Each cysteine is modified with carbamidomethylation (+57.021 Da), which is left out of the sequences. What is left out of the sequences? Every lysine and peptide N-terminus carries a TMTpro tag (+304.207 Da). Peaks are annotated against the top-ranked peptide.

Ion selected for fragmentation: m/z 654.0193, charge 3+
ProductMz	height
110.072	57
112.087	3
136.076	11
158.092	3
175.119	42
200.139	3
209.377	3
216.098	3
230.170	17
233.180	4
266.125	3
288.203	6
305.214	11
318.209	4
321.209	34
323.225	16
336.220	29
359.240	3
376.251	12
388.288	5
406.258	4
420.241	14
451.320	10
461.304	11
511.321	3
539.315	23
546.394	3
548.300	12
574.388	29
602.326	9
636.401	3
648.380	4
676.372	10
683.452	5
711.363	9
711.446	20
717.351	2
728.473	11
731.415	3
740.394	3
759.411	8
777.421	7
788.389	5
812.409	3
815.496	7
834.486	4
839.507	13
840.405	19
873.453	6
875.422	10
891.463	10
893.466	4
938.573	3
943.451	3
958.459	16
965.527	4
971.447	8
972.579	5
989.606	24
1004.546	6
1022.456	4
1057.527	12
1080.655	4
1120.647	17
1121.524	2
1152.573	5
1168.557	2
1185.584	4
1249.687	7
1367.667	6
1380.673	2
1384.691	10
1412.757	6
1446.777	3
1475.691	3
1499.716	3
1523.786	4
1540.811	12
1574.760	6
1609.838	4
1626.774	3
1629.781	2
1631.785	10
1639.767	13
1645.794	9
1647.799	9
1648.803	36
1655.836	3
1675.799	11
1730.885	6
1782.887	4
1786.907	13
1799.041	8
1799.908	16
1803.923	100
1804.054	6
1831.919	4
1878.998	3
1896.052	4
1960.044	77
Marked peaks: 1960.044: p+, 175.119: y1+, 989.606: y6+, 840.405: b4+, 1120.647: y7+, 420.241: b1+, 1540.811: y10+, 548.300: b2+, 136.076: immonium Y, 305.214: whole tag, 711.363: b3+, 971.447: b5+, 1249.687: y8+, 1412.757: y9+, 972.579: y6-NH3+, 1523.786: y10-NH3+, 893.466: b10++, 943.451: a5+, 812.409: a4+, 112.087: immonium R-NH3, 158.092: y1-NH3+
Peptide matches:
1. DQYEMPGKLDR - almost certain
PTMs: only the fixed ones
Calculated mass: 1959.0381 Da
Precursor error: -1.0 ppm
Share of listed intensity explained: 27%
Cleavages seen: 6 of 10
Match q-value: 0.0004

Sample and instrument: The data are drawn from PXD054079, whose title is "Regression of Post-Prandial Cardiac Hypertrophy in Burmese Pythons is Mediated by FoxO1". Sample from Python bivittatus. Sample conditions: material: heart ventricle tissue; mixed: pooled feeding timepoints (TMT multiplex). Peptides were generated by digestion with trypsin. The mass spectrometer used for acquisition was Q Exactive HF-X. The software merged each recognised isotope cluster into one peak at charge 1.